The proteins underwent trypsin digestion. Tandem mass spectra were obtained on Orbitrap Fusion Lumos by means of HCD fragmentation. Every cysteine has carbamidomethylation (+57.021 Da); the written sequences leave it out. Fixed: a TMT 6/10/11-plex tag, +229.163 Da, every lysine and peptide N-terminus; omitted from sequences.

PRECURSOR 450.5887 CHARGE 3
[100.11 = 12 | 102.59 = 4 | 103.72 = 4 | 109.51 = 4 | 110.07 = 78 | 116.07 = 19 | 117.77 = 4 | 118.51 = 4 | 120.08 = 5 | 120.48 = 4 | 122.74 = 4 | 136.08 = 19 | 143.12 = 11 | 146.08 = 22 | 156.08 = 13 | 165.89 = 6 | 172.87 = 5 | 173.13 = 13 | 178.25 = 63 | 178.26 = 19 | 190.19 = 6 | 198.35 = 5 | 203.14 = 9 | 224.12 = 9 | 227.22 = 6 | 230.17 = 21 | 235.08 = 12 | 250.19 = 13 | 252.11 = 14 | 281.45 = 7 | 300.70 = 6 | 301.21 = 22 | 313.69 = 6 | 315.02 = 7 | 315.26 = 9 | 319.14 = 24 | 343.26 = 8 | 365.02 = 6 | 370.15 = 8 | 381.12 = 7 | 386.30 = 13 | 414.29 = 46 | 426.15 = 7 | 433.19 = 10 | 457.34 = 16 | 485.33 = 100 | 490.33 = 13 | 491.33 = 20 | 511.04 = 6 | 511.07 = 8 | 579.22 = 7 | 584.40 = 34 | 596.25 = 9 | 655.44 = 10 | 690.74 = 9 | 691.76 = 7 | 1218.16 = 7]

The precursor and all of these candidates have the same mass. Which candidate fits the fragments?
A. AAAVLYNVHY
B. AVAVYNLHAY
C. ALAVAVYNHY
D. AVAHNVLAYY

Answer: C, ALAVAVYNHY.

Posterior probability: 99%
Peak identities:
* 110.07 = imm H
* 136.08 = imm Y
* 224.12 = NH-CO internal
* 230.17 = intact tag
* 252.11 = NH internal
* 301.21 = b1
* 319.14 = y2
* 386.30 = a2
* 414.29 = b2
* 433.19 = y3
* 457.34 = a3
* 485.33 = b3
* 579.22 = y4-NH3
* 584.40 = b4
* 596.25 = y4
* 655.44 = b5